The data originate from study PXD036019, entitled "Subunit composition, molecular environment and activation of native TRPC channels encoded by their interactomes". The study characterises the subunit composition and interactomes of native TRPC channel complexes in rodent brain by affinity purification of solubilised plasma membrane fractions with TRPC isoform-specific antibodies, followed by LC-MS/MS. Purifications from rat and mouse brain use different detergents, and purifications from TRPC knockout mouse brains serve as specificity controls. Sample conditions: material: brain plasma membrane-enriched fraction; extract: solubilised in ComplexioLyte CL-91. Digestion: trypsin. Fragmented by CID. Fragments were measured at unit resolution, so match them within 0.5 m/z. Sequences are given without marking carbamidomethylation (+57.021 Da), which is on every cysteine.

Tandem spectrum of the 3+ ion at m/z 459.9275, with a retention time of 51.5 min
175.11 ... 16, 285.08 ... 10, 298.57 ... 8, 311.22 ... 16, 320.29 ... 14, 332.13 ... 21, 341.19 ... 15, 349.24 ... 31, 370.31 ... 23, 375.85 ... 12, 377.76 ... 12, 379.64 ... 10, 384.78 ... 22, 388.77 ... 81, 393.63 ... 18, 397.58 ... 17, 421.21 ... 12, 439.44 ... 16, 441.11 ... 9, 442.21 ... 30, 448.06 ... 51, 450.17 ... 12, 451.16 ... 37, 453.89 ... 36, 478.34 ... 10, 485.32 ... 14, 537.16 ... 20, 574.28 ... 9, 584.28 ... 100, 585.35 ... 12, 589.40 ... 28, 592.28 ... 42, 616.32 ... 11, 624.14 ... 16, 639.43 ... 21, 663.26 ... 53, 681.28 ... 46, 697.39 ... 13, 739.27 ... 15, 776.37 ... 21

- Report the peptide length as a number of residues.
  A total of 14 residues.

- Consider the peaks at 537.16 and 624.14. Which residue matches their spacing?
  Gap 86.98: serine (S), residue mass 87.03.

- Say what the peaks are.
  - y5, 537.16
- y6 +S, 624.14
- y7 +G, 681.28
- y7 2+, 341.19
- y8 2+ +I, 397.58
- b5, 485.32
- b6 +V, 584.28
- b7 +I, 697.39
- b7 2+, 349.24
- b8 2+ +G, 377.76
- b9 2+ +S, 421.21
- b10 2+ +G, 450.17
- b3-H2O, 311.22
- b13 2+ or y13-H2O 2+, 616.32
- parent-H2O 3+, 453.89
- b6 M+1, 585.35

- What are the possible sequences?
  KVTVGVIGSGDFAK (prob. 0.99)

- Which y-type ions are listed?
  y5, y6, y7 and y8.

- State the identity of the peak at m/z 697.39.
  The ion at m/z 697.39 is b7, corresponding to the first 7 residues (KVTVGVI), charge 1+.

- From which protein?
  STEAP2 metalloreductase (Steap2, D4A6H3, Rattus norvegicus), residues 29 to 42.

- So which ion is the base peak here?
  The signal at m/z 584.28 is annotated b6: the first 6 residues (KVTVGV), charge 1+.